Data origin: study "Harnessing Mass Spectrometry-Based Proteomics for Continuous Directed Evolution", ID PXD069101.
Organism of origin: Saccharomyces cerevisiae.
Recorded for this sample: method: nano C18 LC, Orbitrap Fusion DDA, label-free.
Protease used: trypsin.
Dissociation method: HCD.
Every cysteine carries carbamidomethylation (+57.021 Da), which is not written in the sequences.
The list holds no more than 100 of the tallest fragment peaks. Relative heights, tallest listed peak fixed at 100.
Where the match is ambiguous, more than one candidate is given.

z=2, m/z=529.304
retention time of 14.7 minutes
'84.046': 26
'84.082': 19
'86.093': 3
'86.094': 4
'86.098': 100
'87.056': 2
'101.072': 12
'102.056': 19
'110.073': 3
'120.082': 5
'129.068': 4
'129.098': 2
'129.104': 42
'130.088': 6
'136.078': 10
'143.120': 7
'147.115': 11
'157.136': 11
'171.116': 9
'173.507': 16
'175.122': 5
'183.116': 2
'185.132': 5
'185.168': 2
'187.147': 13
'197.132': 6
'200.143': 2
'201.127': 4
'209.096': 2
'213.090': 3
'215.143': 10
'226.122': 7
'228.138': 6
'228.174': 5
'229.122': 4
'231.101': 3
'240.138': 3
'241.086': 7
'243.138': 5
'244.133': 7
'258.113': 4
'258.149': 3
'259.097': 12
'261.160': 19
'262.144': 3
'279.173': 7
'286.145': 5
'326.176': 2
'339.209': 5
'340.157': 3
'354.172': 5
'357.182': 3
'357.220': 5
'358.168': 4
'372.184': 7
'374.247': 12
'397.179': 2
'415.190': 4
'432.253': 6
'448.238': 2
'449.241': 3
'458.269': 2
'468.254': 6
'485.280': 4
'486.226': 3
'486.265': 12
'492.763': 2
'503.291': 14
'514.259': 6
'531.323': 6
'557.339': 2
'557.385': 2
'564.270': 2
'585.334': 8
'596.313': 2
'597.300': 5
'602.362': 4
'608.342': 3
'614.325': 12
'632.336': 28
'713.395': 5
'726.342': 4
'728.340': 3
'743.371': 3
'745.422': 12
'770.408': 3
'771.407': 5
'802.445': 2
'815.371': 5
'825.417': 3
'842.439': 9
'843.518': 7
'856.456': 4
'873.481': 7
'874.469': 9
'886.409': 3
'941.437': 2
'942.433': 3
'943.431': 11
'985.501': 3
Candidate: AIADLAVGEAK
How sure: 0.90
Molecular formula: C46H80N12O16 | Intensity explained: 41% | Cleavages seen: 4 of 10 | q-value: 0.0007 | Protein: External NADH-ubiquinone oxidoreductase 1, mitochondrial (NDE1, P40215) | Species: Saccharomyces cerevisiae | Precursor neutral mass: 1056.593 Da | Stretches of unproven order: A1-I2, D4-A6, V7-A10
Fragment matches: 84.05 is imm. E-18 | 84.08 is imm. K-17 | 86.10 is imm. L/I | 102.06 is imm. E | 129.10 is y1-18 | 130.09 is y1-17 | 147.12 is y1 | 157.14 is a2 | 185.13 is b2 | 200.14 is y2-18 | 201.13 is y2-17 | 228.14 is int. AVG | 228.17 is a3 | 258.11 is int. GEA | 286.15 is int. VGE | 357.18 is int. AVGE | 485.28 is y5-18 | 486.27 is y5-17 | 503.29 is y5 | 802.45 is y8 | 856.46 is y9-17 | 873.48 is y9